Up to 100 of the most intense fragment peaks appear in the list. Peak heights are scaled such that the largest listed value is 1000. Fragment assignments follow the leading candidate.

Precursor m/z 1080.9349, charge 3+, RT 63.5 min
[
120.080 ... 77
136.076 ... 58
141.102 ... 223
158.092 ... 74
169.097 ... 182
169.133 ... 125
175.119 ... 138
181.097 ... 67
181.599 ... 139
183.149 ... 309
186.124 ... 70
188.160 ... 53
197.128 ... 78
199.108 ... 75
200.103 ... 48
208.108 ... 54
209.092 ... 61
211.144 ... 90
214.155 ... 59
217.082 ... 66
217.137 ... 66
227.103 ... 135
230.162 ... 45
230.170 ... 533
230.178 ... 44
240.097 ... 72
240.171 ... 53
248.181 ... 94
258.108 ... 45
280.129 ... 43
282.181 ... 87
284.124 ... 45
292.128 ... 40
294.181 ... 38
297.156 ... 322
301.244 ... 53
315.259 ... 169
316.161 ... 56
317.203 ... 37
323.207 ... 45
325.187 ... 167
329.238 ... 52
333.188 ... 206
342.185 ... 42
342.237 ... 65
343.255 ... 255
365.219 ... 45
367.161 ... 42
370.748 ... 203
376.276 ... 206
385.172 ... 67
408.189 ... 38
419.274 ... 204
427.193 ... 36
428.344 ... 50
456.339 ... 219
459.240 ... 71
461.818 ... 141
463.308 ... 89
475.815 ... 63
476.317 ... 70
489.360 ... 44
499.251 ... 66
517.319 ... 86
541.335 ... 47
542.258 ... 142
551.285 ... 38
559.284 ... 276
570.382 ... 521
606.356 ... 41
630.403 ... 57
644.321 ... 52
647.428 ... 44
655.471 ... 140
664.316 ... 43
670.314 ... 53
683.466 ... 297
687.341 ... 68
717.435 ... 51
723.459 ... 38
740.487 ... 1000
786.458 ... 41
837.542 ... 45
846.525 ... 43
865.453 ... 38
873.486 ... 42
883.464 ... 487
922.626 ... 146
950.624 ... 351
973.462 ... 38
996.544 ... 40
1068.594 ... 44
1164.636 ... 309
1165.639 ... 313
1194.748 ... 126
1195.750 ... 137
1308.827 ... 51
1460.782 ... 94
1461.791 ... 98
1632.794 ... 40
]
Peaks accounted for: 175.119 = y1, 333.188 = y3, 559.284 = y5, 687.341 = y6, 883.464 = y8, 996.544 = y9, 1164.636 = y11, 1460.782 = y14, 343.255 = b1, 456.339 = b2, 570.382 = b3, 683.466 = b4, 740.487 = b5, 837.542 = b6, 950.624 = b7, 1194.748 = b9, 158.092 = y1-NH3, 316.161 = y3-NH3, 542.258 = y5-NH3, 670.314 = y6-NH3, 865.453 = y8-H2O, 723.459 = b5-NH3, 315.259 = a1, 428.344 = a2, 655.471 = a4, 922.626 = a7, 141.102 = int. PA-CO, 169.097 = int. PA, 169.133 = int. PV-CO, 183.149 = int. PI-CO, 197.128 = int. PV, 199.108 = int. PE-CO, 200.103 = int. AQ, 209.092 = int. PE-H2O, 211.144 = int. PI, 217.082 = int. SE, 227.103 = int. PE, 240.097 = int. EQ-H2O, 258.108 = int. EQ, 282.181 = int. PAL, 284.124 = int. PEG, 297.156 = int. QPA, 325.187 = int. PVQ, 342.185 = int. PIM, 385.172 = int. PEGT, 551.285 = int. PVQPE, 230.170 = whole tag, 1165.639 = y11 iso1, 1195.750 = b9 iso1, 1461.791 = y14 iso1
Plausible peptides:
1. [TMT6plex]-IINLGPIMLISEEQPAQPALPVQPEGTR (prob. 99%)
Matched intensity: 73%
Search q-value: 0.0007
Neutral mass: 3239.783 Da
Stretches of unproven order: M8-L9, I10-Q14, P15-Q17, P18-A19, P21-V22, P24-E25, G26-T27

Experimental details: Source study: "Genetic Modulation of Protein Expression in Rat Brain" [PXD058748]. Sample species: Rattus norvegicus. Conditions of this sample: material: whole brain. Proteolysis: trypsin. Measured on Orbitrap Fusion (HCD).